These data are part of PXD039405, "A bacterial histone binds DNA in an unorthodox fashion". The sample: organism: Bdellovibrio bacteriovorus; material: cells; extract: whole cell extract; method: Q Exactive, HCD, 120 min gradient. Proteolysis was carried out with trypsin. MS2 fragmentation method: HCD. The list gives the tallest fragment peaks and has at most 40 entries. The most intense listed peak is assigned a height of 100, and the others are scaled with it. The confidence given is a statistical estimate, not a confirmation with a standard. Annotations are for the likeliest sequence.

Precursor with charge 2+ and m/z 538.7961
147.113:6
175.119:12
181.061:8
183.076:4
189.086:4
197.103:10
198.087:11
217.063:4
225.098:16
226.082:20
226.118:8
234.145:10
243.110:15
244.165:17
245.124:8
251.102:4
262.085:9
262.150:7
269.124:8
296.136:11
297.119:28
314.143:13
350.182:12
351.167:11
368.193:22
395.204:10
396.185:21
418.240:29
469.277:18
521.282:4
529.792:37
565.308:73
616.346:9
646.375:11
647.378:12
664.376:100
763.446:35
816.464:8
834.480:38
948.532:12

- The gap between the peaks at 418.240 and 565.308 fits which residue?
  The step is 147.068; phenylalanine (F) has residue mass 147.068 and matches it.

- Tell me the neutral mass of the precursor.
  M = (m/z − 1.00728) × 2 = 1075.578 Da.

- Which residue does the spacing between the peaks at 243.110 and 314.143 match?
  A residue mass of 71.037, that of alanine (A), matches the observed gap of 71.033.

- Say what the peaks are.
  y1 +R: 175.119
y2 +S: 262.150
y4 +GV: 418.240
y5 +F: 565.308
y6 +V: 664.376
y7 +V: 763.446
y8 +A: 834.480
y9 +N: 948.532
b2 +QN: 243.110
b3 +A: 314.143
y2-17: 245.124
y8-18: 816.464
b2-18: 225.098
b2-17: 226.082
b3-18: 296.136
b3-17: 297.119
b4-18: 395.204
b4-17: 396.185
prec-18^2: 529.792

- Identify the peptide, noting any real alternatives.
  {"QNAVVFGVSR": 0.99}

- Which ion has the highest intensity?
  The ion y6 gives the peak at m/z 664.376; it corresponds to the last 6 residues (VFGVSR), charge 1+.

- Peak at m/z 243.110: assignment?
  m/z 243.110 is due to b2, that is, the first 2 residues (QN), charge 1+.